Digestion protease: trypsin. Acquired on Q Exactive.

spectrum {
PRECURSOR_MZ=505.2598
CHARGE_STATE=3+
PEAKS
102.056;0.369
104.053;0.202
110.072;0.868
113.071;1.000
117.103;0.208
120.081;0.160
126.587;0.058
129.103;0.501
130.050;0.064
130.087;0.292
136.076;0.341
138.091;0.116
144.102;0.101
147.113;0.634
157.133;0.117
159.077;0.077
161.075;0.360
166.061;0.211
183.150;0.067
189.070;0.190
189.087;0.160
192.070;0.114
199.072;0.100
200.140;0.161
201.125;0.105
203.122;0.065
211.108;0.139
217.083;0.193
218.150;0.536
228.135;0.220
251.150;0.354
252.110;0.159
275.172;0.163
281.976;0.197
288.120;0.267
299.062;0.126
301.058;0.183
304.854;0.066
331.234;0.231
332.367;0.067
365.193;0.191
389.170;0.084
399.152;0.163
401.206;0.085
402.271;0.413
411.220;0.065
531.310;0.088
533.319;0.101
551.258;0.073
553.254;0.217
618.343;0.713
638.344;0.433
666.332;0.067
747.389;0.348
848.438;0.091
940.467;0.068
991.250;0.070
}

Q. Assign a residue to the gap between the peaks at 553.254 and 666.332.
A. A residue mass of 113.084, that of leucine or isoleucine (L/I), matches the observed gap of 113.078.

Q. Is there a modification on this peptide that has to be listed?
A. No.

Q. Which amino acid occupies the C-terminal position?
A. Lysine, K.

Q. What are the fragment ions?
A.
mz,ion
110.07,imm H
618.34,y6
147.11,y1
218.15,y2
129.10,y1-H2O
638.34,a6
402.27,y4
102.06,imm E
161.08,a2
251.15,internal-IH
747.39,y7
130.09,y1-NH3
288.12,internal-SEA
331.23,y3
228.14,internal-NL
553.25,b5
104.05,imm M
217.08,internal-ES
365.19,y7-H2O++
189.07,b2
200.14,y2-H2O
189.09,internal-ES-CO
252.11,internal-HN
211.11,b4-H2O++
201.13,y2-NH3
199.07,internal-ES-H2O
848.44,y8
531.31,y5
401.21,internal-SEAL
666.33,b6

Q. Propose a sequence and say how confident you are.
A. GMIHNLTESEALAK
Certainty: 99%

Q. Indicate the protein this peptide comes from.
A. Uncharacterized HTH-type transcriptional regulator YuxN (yuxN, P40950), residues 264 to 277.

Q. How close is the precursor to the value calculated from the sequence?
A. Using the theoretical m/z of 505.2608, one obtains an error of -2.0 ppm.